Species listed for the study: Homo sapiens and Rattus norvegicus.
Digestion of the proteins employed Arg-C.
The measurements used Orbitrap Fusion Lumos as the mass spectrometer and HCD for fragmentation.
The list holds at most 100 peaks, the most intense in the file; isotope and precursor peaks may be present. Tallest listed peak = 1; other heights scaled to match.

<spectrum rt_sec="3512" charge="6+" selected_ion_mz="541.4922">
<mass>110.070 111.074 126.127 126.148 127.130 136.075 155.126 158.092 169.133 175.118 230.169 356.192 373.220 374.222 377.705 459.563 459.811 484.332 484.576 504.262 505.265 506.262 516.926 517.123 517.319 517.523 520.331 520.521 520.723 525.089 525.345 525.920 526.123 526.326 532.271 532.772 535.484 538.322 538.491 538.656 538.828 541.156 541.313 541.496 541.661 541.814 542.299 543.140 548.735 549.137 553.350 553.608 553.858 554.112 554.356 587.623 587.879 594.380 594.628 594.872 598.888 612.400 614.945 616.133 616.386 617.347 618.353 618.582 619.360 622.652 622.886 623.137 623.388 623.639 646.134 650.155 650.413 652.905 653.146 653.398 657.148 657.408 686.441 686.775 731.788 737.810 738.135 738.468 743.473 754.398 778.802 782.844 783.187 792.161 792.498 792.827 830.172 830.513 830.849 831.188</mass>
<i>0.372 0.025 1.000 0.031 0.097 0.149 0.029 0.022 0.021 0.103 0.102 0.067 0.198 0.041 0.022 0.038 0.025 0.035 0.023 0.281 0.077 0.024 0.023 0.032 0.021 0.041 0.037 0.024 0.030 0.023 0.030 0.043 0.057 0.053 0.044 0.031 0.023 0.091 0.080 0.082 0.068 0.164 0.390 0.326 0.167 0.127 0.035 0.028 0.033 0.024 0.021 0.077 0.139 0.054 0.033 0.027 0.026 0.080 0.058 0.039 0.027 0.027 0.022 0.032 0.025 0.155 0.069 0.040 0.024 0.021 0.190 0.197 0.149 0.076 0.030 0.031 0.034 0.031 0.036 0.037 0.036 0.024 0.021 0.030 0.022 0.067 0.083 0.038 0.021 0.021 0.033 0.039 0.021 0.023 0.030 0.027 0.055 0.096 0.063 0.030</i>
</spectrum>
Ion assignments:
y1	175.118
y3	373.220
y4	504.262
y5	617.347
y6	754.398
y6++	377.705
b11+++	737.810
b12+++	792.161
b13+++	830.172
y1-NH3	158.092
y3-NH3	356.192
parent-NH3^6	538.322
parent^6	541.156
imm H	110.070
imm Y	136.075
whole tag	230.169
reporter	126.127
reporter	127.130
imm H isotope	111.074
y3 isotope	374.222
y4 isotope	505.265
parent-NH3^6 isotope	538.491
parent-NH3^6 2nd isotope	538.656
parent-NH3^6 3rd isotope	538.828
y5 isotope	618.353
y5 2nd isotope	619.360
b12+++ isotope	792.498
b12+++ 2nd isotope	792.827
b13+++ isotope	830.513
b13+++ 2nd isotope	830.849
b13+++ 3rd isotope	831.188
ID: [+229.1629]-SK[+229.1629]IK[+229.1629]SFVK[+229.1629]VYNYNHLMPTR at M+2
Estimated confidence: likely